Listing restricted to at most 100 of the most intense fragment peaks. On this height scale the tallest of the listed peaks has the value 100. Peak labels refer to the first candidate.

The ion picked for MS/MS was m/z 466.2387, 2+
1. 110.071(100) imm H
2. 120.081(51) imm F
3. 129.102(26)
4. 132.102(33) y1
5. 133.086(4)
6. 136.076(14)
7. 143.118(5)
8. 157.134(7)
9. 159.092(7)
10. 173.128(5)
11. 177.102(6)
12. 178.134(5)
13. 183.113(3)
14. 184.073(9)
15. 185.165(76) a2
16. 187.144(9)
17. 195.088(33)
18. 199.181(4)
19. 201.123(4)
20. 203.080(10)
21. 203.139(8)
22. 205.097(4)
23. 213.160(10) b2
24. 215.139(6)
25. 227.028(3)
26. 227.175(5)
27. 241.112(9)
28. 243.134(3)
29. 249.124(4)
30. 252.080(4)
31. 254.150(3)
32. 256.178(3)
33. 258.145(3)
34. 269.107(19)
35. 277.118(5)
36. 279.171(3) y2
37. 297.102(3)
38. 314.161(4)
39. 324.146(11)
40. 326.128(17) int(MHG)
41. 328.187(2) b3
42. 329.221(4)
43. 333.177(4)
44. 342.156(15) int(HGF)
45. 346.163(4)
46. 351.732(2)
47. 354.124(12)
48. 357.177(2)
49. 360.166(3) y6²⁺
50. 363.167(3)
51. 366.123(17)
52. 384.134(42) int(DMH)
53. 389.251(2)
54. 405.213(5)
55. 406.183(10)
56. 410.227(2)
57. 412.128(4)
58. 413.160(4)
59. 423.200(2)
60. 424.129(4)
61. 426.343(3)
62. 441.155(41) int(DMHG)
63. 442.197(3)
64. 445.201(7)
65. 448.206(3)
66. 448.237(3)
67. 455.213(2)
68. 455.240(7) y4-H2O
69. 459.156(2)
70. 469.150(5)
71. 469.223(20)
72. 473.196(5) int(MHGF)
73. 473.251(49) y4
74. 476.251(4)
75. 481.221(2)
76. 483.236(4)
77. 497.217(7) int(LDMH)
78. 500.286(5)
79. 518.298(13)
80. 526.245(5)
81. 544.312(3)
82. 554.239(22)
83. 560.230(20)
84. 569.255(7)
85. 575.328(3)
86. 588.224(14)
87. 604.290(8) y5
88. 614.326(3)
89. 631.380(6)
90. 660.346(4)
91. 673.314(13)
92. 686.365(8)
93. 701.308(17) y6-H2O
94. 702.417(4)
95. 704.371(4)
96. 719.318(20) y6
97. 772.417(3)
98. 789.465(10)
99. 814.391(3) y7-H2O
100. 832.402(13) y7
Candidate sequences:
1. VLDMHGFL - 0.99
Mods: none; Chemical formula: C43H66N10O11S; Calculated mass: 930.4633 Da; Mass error: -0.5 ppm; Matched intensity: 49%; Backbone bonds with an ion: 6 of 7; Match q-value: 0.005; From protein: Protein PML (PML, P29590); Organism: Homo sapiens; Order taken from the database: H5-G6

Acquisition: Derived from Homo sapiens. Enzyme: none (no digestion step). Tandem mass spectra were obtained on orbitrap.